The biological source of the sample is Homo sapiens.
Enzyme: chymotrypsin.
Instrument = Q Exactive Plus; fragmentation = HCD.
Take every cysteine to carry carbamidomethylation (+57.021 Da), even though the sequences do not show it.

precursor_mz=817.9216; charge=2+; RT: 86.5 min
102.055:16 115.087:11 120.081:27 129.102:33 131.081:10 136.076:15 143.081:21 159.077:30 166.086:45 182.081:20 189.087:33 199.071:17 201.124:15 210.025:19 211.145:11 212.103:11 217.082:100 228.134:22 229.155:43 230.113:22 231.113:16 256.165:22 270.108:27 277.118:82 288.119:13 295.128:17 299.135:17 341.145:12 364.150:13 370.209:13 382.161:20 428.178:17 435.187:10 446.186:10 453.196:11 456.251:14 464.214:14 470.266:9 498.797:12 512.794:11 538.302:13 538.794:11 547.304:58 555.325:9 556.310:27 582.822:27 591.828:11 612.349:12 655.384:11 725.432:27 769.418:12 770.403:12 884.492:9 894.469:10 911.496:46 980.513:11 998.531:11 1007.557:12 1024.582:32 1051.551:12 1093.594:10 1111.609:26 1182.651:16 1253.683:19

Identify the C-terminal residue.
It is phenylalanine (F).

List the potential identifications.
#1 AALNGKGLGEISAASEF	firm

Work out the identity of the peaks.
int. SE (217.082); y2-H2O (277.118); b12-H2O^2 (547.304); b10 (911.496); y1 (166.086); int. SE-CO (189.087); b11 (1024.582); int. SA (159.077); immonium F (120.081); b12^2 (556.310); int. ASE-H2O (270.108); b13-H2O^2 (582.822); b8 (725.432); b12 (1111.609); int. SAA (230.113); int. LN (228.134); b3 (256.165); b2 (143.081); y3 (382.161); b14 (1253.683); int. SE-H2O (199.071); y2 (295.128); b13 (1182.651); immonium E (102.055); int. IS (201.124); b10^2 (456.251); y3-H2O (364.150); b4 (370.209); b6-NH3 (538.302); int. ASE (288.119); b11-NH3 (1007.557); b7 (612.349); int. SAA-H2O (212.103); y4 (453.196); a2 (115.087); b11^2 (512.794); b13^2 (591.828); b12-H2O (1093.594); int. SA-CO (131.081); b10-NH3 (894.469); y4-H2O (435.187); b6 (555.325)

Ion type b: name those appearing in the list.
b2, b3, b4, b6, b7, b8, b10, b11, b12, b13 and b14.

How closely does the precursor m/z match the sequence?
The theoretical value, m/z 817.9229, yields a relative error of -1.5 ppm.